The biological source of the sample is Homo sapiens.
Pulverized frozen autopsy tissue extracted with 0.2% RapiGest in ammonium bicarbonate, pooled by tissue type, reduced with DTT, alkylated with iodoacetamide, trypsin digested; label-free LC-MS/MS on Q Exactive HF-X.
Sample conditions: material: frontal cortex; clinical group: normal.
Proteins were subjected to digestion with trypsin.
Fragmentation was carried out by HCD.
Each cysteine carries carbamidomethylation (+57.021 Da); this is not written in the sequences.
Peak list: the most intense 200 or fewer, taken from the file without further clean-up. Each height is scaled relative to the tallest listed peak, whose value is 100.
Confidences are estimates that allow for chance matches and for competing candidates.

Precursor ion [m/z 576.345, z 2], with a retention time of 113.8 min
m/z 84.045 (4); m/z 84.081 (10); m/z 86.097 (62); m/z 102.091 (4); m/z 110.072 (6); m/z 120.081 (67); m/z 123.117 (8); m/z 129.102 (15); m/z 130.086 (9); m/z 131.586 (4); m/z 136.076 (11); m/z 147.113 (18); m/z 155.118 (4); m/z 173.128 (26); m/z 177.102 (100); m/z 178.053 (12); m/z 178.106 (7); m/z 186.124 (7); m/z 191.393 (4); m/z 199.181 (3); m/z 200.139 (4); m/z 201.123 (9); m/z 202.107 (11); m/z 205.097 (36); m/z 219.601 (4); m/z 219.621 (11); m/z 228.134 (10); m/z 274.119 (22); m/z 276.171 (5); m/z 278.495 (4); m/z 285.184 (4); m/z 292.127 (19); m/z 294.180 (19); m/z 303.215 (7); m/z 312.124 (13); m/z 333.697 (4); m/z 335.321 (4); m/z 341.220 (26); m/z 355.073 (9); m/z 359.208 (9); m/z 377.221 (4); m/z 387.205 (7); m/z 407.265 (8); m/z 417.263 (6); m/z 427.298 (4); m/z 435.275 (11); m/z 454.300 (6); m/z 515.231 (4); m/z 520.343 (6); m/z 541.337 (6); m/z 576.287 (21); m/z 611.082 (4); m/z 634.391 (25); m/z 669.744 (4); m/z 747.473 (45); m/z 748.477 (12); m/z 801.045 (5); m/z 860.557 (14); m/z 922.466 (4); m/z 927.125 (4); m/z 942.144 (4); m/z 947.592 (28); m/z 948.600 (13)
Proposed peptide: GFSLLNLLFK, very high, 99%
Mods: none | Elemental formula: C57H90N12O13 | Theoretical neutral mass: 1150.6750 Da | Explained intensity: 73% | Bond coverage: 8 of 9 | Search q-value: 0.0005 | Protein: Synaptic vesicle membrane protein VAT-1 homolog-like (VAT1L, Q9HCJ6) | Position in protein: 315-324 | Measured neutral mass: 1150.675 Da | Termini: one end was not made by the enzyme | Order not shown by the fragments: G1-F2
Interpreted peaks: 84.081: immonium K-NH3, 86.097: immonium L/I, 120.081: immonium F, 129.102: y1-H2O, 130.086: y1-NH3, 147.113: y1, 173.128: internal SL-CO, 177.102: a2, 178.106: a2 iso1, 200.139: internal LN-CO, 201.123: internal SL, 205.097: b2, 228.134: internal LN, 274.119: b3-H2O, 276.171: y2-H2O, 292.127: b3, 294.180: y2, 341.220: internal LLN, 387.205: b4-H2O, 407.265: y3, 454.300: internal LLNL, 520.343: y4, 634.391: y5, 747.473: y6, 748.477: y6 iso1, 860.557: y7, 947.592: y8, 948.600: y8 iso1